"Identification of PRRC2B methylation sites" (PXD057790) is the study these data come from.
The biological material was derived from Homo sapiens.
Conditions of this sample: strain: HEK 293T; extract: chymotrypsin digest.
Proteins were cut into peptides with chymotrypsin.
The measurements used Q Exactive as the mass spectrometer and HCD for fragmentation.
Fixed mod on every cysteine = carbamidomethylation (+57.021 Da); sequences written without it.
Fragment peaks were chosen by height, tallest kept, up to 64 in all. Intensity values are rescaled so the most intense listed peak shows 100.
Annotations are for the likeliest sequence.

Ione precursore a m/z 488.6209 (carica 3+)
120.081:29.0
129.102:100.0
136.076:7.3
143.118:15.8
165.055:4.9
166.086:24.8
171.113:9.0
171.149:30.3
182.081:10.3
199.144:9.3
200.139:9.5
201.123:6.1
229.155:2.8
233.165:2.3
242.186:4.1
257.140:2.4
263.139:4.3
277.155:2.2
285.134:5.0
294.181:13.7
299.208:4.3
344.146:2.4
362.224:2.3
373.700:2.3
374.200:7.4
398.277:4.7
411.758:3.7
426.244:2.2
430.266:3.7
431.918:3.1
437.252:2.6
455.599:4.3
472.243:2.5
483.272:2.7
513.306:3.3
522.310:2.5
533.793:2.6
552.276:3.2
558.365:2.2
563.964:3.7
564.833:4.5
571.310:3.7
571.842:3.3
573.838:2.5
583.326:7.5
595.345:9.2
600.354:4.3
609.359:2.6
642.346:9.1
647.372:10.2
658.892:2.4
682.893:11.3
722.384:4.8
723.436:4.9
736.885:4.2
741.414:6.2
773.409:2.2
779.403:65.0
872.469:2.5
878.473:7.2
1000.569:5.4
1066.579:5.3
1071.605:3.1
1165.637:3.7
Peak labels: immonium F at 120.081, a2+ at 143.118, y1+ at 166.086, b2+ at 171.113, y2-NH3+ at 277.155, y2+ at 294.181, b3+ at 299.208, int(VDE) at 344.146, y6++ at 362.224, b4+ at 398.277, y7++ at 411.758, int(KSTI) at 430.266, y11+++ at 431.918, y12+++ at 455.599, int(KVDE) at 472.243, b5+ at 513.306, y9++ at 533.793, y10++ at 583.326, y5+ at 595.345, b6+ at 642.346, y11++ at 647.372, y12++ at 682.893, y6+ at 723.436, b7+ at 741.414, y9+ at 1066.579, y10+ at 1165.637
Proposed peptides:
#1 VAKVDEVKSTIKF	0.99
Modifications: none
Calculated mass: 1462.8395 Da
Error: +0.9 ppm
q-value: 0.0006
Protein: Large ribosomal subunit protein uL1 (RPL10A, P62906)
Residues: 145-157
Species: Homo sapiens
Observed mass: 1462.841 Da
Stretches of unproven order: S9-I11